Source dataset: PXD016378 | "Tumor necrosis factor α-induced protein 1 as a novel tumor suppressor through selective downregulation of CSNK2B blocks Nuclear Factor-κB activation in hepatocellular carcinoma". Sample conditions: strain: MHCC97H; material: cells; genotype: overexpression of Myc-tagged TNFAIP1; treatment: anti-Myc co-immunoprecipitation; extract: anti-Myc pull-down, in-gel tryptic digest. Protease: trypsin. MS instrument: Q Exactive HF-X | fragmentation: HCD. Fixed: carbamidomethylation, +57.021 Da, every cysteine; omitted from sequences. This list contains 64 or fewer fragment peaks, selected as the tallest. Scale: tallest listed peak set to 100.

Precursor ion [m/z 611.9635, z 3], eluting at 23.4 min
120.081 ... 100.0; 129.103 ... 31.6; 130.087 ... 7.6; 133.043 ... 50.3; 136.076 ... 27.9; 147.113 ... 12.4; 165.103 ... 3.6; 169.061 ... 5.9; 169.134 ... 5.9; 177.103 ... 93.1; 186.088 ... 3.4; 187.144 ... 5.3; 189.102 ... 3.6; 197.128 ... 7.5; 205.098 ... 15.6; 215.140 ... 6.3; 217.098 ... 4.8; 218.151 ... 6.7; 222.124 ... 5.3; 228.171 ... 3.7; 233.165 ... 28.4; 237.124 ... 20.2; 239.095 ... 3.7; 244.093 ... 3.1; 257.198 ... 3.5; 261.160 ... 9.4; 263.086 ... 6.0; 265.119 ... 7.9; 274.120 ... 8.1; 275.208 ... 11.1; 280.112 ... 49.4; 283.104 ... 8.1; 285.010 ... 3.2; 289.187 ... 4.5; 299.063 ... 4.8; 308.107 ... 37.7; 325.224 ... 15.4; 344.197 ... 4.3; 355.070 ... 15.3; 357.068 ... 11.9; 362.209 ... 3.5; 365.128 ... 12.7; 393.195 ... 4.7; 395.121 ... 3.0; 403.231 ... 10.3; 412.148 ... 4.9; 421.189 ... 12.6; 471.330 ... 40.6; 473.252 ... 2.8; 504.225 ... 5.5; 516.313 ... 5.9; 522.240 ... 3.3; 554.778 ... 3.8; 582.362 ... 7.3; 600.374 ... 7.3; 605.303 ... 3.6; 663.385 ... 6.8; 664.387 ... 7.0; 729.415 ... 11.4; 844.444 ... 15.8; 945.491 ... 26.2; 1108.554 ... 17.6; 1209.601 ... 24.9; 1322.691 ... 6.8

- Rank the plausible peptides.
  GFCFITYTDEEPVKK (prob. 0.99)

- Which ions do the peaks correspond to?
  * 120.081 = Imm-F
* 129.103 = y1-H2O
* 130.087 = y1-NH3
* 133.043 = Imm-C(cam)
* 136.076 = Imm-Y
* 147.113 = y1
* 169.134 = int PV-CO
* 177.103 = a2
* 187.144 = int IT-CO
* 197.128 = int PV
* 205.098 = b2
* 215.140 = int IT
* 228.171 = int VK
* 233.165 = int FI-CO
* 237.124 = int TY-CO
* 257.198 = y2-H2O
* 261.160 = int FI
* 265.119 = int TY
* 275.208 = y2
* 280.112 = int FC-CO
* 308.107 = int FC
* 325.224 = int PVK
* 344.197 = int FIT-H2O
* 362.209 = int FIT
* 365.128 = b3
* 421.189 = int CFI
* 471.330 = y4
* 473.252 = y8(2+)
* 522.240 = int CFIT
* 554.778 = y9(2+)
* 582.362 = y5-H2O
* 600.374 = y5
* 605.303 = y10(2+)
* 729.415 = y6
* 844.444 = y7
* 945.491 = y8
* 1108.554 = y9
* 1209.601 = y10
* 1322.691 = y11

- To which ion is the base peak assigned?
  m/z 120.081 corresponds to Imm-F, i.e. the immonium ion of phenylalanine.

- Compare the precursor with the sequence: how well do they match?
  With a calculated m/z of 611.9624, the error comes to +1.7 ppm.

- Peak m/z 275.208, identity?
  m/z 275.208 is assigned as y2, that is, the last 2 residues (KK), charge 1+.

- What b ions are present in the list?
  b2 and b3.